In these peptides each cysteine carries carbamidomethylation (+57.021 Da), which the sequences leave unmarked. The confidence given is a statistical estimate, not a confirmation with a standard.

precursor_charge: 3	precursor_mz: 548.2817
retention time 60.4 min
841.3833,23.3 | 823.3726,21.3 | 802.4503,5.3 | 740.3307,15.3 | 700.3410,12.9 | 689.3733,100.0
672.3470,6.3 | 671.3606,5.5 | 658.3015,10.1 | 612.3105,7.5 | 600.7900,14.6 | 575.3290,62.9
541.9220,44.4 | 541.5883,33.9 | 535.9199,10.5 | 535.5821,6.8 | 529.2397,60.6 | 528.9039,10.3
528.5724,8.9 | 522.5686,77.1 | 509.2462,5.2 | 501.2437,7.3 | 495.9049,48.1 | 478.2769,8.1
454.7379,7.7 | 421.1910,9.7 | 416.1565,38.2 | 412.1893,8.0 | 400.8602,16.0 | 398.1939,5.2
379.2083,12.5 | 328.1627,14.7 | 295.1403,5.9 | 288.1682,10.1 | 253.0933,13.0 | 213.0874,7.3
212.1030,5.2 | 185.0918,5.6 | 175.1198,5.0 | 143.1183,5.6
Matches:
  DHYIPNTINPVFGR: 99%
PTMs: none
Molecular formula: C75H111N21O21
Calculated mass: 1641.8263 Da
Precursor mass error: -1.9 ppm
Backbone bonds with an ion: 10 of 13
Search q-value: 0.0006
Organism: Rattus norvegicus
Order taken from the database: D1-H2, P5-N6, F12-G13
Marked peaks:
- 689.3733: y6
- 575.3290: y5
- 529.2397: b4
- 416.1565: b3
- 841.3833: b7
- 823.3726: b7-H2O
- 740.3307: b6
- 253.0933: b2
- 379.2083: y3
- 288.1682: y5^2
- 421.1910: b7^2
- 478.2769: y4
- 412.1893: b7-H2O^2
- 501.2437: a4
- 672.3470: y6-NH3
- 802.4503: y7
- 212.1030: int PN
- 175.1198: y1

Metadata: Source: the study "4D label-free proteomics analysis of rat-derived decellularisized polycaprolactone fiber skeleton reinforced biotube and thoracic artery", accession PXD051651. Species: Rattus norvegicus. The sample: material: decellularized polycaprolactone fiber reinforced biotube. Protease for the digest: trypsin. Spectra were recorded on Orbitrap Fusion using HCD fragmentation.